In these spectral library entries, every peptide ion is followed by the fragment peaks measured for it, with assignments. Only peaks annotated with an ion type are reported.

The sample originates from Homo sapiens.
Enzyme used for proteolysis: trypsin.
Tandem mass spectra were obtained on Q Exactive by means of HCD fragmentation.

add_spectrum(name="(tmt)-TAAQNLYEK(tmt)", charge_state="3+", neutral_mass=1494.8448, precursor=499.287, productMz=np.array([136.0757,230.1700,303.2226,331.2176,374.2597,376.2755,384.2441,402.2546,445.2968,473.2917,487.3075,505.3180,573.3553,601.3504,650.3734,668.3818,687.3979,698.3668,715.3934,781.4622,800.4852,828.4791]), rel=np.array([52,63,6,21,9,86,2,76,13,100,19,94,14,89,4,74,19,6,91,5,7,11]), annotation=["imm Y","whole tag","a1","b1","a2","y1","b2-H2O","b2","a3","b3","y2-H2O","y2","a4","b4","y3-H2O","y3","a5","b5-NH3","b5","y4","a6","b6"])
Est. probability: 99%

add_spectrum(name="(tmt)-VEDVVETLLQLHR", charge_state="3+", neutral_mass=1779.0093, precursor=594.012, productMz=np.array([158.0931,175.1197,187.1448,215.1401,227.1770,229.1194,230.1708,242.1508,251.1512,268.6518,295.1528,301.2453,312.1791,329.2394,355.2345,408.2364,425.2635,458.2829,492.2959,535.3129,536.2957,545.3139,553.3230,555.2987,573.3106,644.3843,649.3813,666.4077,672.3796,743.4514,771.4482,779.4921,863.5138,880.5404,900.4921,983.5261,991.5759,1001.5352,1009.5864,1114.6183]), rel=np.array([2,21,4,2,1,2,14,4,4,1,8,2,10,8,1,4,12,7,1,4,2,2,19,1,100,6,4,31,64,4,34,15,1,17,16,10,4,7,16,2]), annotation=["y1-NH3","y1","internal TL-CO","internal TL","internal LL","internal VE","whole tag","internal LQ","internal LH","y4-NH3++","y2-NH3","a1","y2","b1","internal LLQ","y3-NH3","y3","b2","internal LQLH","y4-H2O","y4-NH3","a3","y4","b3-H2O","b3","a4","y5-NH3","y5","b4","a5","b5","y6","y7-NH3","y7","b6","b7-H2O","y8-H2O","b7","y8","b8"])
Est. probability: 99%